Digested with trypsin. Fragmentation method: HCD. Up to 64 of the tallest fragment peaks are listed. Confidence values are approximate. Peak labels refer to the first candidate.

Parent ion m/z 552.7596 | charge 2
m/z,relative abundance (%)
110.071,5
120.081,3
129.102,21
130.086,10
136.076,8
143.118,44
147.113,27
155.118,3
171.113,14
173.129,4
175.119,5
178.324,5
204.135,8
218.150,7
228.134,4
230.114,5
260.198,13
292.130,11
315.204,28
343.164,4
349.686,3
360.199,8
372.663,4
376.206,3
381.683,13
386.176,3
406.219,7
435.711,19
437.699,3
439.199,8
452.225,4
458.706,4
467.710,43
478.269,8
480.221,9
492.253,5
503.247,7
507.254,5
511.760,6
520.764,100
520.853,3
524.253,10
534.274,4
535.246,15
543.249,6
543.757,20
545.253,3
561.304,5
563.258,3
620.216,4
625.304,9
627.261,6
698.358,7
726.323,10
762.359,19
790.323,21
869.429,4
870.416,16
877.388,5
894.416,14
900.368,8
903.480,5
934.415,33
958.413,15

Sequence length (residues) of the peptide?
10 residues long.

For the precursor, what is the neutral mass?
Multiplying (m/z − 1.00728) by 2 gives a neutral mass of 1103.505 Da.

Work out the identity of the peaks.
147.113 y1
218.150 y2
315.204 y3
478.269 y4
625.304 y5
762.359 y6
381.683 y6^2
877.388 y7
439.199 y7^2
934.415 y8
467.710 y8^2
524.253 y9^2
171.113 b2
228.134 b3
343.164 b4
480.221 b5
627.261 b6
790.323 b7
958.413 b9
129.102 y1-18
130.086 y1-17
561.304 y5-64
349.686 y6-64^2
870.416 y8-64
435.711 y8-64^2
458.706 y8-18^2
492.253 y9-64^2
563.258 b6-64
726.323 b7-64
894.416 b9-64
143.118 a2
452.225 a5
520.764 parent-64^2
543.757 parent-18^2
110.071 H immonium
136.076 Y immonium

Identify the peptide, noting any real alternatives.
GLGDHM[Oxidation]YPAK [99%]

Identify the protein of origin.
Plasma membrane ATPase (Rt10032_c17g5871, A0A511KQR0, Rhodotorula toruloides), residues 606 to 615; number of other genes with the same peptide: 2.